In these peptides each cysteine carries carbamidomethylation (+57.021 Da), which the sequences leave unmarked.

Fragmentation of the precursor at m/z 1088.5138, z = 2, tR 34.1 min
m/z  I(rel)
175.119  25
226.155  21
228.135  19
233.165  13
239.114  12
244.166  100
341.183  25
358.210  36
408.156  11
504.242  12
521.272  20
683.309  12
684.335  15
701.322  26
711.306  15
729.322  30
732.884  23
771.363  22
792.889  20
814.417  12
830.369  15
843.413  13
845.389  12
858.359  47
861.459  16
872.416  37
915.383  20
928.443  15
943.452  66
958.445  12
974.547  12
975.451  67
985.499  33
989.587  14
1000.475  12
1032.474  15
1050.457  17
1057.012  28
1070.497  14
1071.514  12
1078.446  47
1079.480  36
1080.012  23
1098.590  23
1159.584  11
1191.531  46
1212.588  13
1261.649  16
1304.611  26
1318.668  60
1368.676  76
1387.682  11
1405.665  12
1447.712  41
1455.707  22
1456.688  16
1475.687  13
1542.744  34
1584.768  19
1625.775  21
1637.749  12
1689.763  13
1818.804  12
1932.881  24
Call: FLDDTHEGYIITSYYNPK
Chance of being right: 99%
Molecular formula: C101H142N22O32
Theoretical neutral mass: 2175.0161 Da
Explained intensity: 58%
Cleavages seen: 14 of 17
Assignments:
mz,ion
244.166,y2
358.210,y3
521.272,y4
684.335,y5
771.363,y6
872.416,y7
985.499,y8
1098.590,y9
1261.649,y10
1318.668,y11
1447.712,y12
1584.768,y13
792.889,y13^2
843.413,y14^2
958.445,y16^2
729.322,b6
858.359,b7
915.383,b8
1078.446,b9
1191.531,b10
1304.611,b11
1405.665,b12
1932.881,b16
226.155,y2-H2O
341.183,y3-NH3
504.242,y4-NH3
711.306,b6-H2O
1637.749,b14-H2O
233.165,a2
701.322,a6
830.369,a7
1050.457,a9
1080.012,p-NH3^2
239.114,internal TH

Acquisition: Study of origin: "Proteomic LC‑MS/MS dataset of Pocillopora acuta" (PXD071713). The sample was obtained from Pocillopora acuta. Sample details: material: whole larvae (pool of 10); time: planula larva. Enzyme used for proteolysis: trypsin. Acquisition details: instrument Q Exactive HF, fragmentation HCD.